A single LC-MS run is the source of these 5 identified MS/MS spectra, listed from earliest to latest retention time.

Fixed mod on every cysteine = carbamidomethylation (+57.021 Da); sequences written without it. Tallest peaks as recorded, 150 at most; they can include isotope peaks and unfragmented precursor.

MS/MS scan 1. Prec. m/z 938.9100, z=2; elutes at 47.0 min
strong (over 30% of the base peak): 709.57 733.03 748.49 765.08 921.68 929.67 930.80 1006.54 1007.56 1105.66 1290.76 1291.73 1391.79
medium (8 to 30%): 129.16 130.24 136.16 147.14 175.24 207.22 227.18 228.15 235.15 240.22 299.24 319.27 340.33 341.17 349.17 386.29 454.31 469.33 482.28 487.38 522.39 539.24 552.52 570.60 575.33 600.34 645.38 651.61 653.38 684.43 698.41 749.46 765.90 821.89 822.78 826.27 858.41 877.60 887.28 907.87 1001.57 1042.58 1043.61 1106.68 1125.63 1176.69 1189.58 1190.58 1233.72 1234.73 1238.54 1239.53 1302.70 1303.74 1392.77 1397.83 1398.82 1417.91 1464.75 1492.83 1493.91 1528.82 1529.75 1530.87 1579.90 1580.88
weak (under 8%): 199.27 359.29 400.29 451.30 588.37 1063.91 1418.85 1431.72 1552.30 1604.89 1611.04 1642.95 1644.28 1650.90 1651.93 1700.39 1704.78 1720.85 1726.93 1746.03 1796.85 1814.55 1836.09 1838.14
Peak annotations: 147.14 (y1 +K); 319.27 (y3 +GD); 482.28 (y4 +Y); 539.24 (y5 +G); 653.38 (y6 +N); 1042.58 (y9 +IM[Oxidation]E); 1189.58 (y10 +M[Oxidation]); 1302.70 (y11 +I); 1431.72 (y12 +E); 1528.82 (y13 +P); 765.08 (y13(2+)); 821.89 (y14(2+) +N); 235.15 (b2 +YA); 349.17 (b3 +N); 575.33 (b5 +PE); 129.16 (y1-18); 207.22 (a2); 930.80 (p-17(2+)); 1043.61 (y9 isotope); 1190.58 (y10 isotope); 1303.74 (y11 isotope); 1529.75 (y13 isotope)
Candidate: YANPEIM[Oxidation]IM[Oxidation]ENGYGDK
Reliability: 0.99
Other contenders: nothing close

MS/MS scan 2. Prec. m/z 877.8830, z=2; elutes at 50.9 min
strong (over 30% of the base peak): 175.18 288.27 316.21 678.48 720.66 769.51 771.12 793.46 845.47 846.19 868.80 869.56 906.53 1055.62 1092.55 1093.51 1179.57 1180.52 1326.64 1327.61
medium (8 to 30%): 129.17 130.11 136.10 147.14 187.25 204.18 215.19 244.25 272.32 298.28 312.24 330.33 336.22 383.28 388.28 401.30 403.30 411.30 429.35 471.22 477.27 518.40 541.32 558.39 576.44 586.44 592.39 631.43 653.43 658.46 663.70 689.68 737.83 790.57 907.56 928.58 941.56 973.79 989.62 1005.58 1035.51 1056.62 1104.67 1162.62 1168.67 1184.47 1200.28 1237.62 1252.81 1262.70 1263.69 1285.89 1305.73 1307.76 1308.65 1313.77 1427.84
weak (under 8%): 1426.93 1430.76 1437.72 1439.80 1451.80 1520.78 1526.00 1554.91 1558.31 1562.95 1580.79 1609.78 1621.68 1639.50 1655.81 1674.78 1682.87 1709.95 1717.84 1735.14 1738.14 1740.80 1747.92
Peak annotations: 175.18 (y1 +R); 403.30 (y3 +DL); 518.40 (y4 +D); 678.48 (y5 +C); 793.46 (y6 +D); 906.53 (y7 +I); 1035.51 (y8 +E); 1092.55 (y9 +G); 1179.57 (y10 +S); 1326.64 (y11 +M[Oxidation]); 1439.80 (y12 +L); 720.66 (y12(2+)); 771.12 (y13(2+) +T); 1655.81 (y14 +D); 215.19 (b2 +VD); 316.21 (b3 +T); 429.35 (b4 +L); 576.44 (b5 +M[Oxidation]); 1237.62 (b11); 1580.79 (b14 +DDL); 298.28 (b3-18); 411.30 (b4-18); 558.39 (b5-18); 187.25 (a2); 401.30 (a4); 288.27 (y2 or a3); 868.80 (p-18(2+)); 907.56 (y7 isotope); 1093.51 (y9 isotope); 1180.52 (y10 isotope); 1327.61 (y11 isotope)
Candidate: VDTLM[Oxidation]SGEIDCDDLR
Reliability: 0.99
Other contenders: nothing close

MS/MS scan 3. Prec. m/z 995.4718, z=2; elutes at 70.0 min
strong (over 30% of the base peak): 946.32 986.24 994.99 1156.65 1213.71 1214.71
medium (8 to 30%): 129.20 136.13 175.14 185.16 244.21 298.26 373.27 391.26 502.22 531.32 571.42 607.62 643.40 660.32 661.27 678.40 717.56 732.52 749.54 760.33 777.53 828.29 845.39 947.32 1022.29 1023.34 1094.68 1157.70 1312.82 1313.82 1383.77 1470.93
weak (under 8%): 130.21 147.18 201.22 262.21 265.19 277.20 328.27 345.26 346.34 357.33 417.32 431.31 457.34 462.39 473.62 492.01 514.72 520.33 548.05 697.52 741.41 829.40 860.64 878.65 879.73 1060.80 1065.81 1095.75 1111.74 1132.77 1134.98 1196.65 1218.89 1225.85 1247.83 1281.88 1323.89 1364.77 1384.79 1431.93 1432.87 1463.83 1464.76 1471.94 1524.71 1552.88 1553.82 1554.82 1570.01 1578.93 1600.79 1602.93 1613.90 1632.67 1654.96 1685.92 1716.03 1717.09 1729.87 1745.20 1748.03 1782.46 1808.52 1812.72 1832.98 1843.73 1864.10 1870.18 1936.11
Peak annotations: 147.18 (y1 +K); 531.32 (y5); 845.39 (y8 +NIS); 946.32 (y9 +T); 1156.65 (y11 +PL); 1213.71 (y12 +G); 607.62 (y12(2+)); 1312.82 (y13 +V); 1383.77 (y14 +A); 1470.93 (y15 +S); 391.26 (b3 +ENF); 520.33 (b4 +E); 678.40 (b6 +SA); 777.53 (b7 +V); 129.20 (y1-18); 1196.65 (y12-17); 373.27 (b3-18); 502.22 (b4-18); 660.32 (b6-18); 661.27 (b6-17); 760.33 (b7-17); 749.54 (a7); 244.21 (b2 or y2); 986.24 (p-18(2+)); 947.32 (y9 isotope); 1157.70 (y11 isotope); 1214.71 (y12 isotope); 1313.82 (y13 isotope); 1384.79 (y14 isotope); 1471.94 (y15 isotope)
Candidate: ENFESAVGPLTNISDDGPK
Reliability: 0.99
Other contenders: nothing close

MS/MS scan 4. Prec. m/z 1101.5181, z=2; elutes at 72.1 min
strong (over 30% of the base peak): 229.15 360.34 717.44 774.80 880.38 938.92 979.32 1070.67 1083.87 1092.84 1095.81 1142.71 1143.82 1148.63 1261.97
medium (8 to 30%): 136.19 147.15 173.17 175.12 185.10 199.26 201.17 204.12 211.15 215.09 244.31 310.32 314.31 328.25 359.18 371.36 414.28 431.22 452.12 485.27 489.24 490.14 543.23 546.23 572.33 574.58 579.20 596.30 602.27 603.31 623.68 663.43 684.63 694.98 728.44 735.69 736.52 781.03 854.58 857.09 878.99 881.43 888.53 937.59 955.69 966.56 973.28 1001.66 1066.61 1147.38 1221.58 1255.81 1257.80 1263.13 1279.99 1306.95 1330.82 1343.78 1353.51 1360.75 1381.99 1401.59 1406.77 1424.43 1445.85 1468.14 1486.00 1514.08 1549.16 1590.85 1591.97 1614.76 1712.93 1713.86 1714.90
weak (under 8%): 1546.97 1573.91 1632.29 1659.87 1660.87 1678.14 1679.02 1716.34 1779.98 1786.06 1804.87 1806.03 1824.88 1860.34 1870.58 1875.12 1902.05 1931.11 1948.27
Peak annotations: 175.12 (y1 +R); 360.34 (y3 +AN); 489.24 (y4 +E); 717.44 (y6 +DL); 880.38 (y7 +Y); 979.32 (y8 +V); 1142.71 (y9 +Y); 1255.81 (y10 +I); 1659.87 (y14); 1875.12 (y17 +AGS); 229.15 (b2 +EV); 328.25 (b3 +V); 543.23 (b6 +AGS); 1786.06 (y16-18); 211.15 (b2-18); 310.32 (b3-18); 1824.88 (b17-18); 201.17 (a2); 371.36 (a4); 602.27 (y5 or a7); 1092.84 (p-18(2+)); 136.19 (imm Y); 881.43 (y7 isotope); 1143.82 (y9 isotope); 1660.87 (y14 isotope)
Candidate: EVVAGSSDDSIYVYDLEANR
Reliability: 0.99
Other contenders: nothing close

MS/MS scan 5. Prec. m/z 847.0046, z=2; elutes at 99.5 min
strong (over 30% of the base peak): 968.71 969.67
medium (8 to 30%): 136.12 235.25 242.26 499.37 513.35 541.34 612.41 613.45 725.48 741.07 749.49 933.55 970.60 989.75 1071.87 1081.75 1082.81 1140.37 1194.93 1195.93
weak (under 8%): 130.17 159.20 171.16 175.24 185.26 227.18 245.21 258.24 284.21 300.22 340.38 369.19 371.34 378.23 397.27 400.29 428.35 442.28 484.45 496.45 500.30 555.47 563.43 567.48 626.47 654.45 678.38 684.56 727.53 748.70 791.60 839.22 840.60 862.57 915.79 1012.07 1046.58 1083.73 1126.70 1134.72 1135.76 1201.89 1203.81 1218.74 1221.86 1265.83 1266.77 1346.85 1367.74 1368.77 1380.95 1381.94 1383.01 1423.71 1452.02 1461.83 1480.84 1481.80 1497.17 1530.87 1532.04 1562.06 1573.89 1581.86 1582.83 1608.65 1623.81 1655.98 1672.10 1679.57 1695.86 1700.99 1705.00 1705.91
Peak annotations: 175.24 (y1 +R); 968.71 (y10); 1081.75 (y11 +I); 541.34 (y11(2+)); 1194.93 (y12 +L); 1265.83 (y13 +A); 1380.95 (y14 +D); 171.16 (b2 +AV); 242.26 (b3 +A); 428.35 (b5 +AD); 499.37 (b6 +A); 612.41 (b7 +L); 725.48 (b8 +I); 1201.89 (b14-18); 400.29 (a5); 613.45 (b7 isotope); 969.67 (y10 isotope); 1266.77 (y13 isotope); 1381.94 (y14 isotope)
Candidate: AVAADALIPAAAAIVSLR
Reliability: 0.90
Other contenders: nothing close

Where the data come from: The sample analysed here came from Arabidopsis thaliana. Experimental condition: material: seedlings; time: 10 days old. The sample was digested using trypsin. Tandem mass spectra were obtained on Orbitrap Fusion. Fragments were measured at unit resolution, so match them within 0.5 m/z.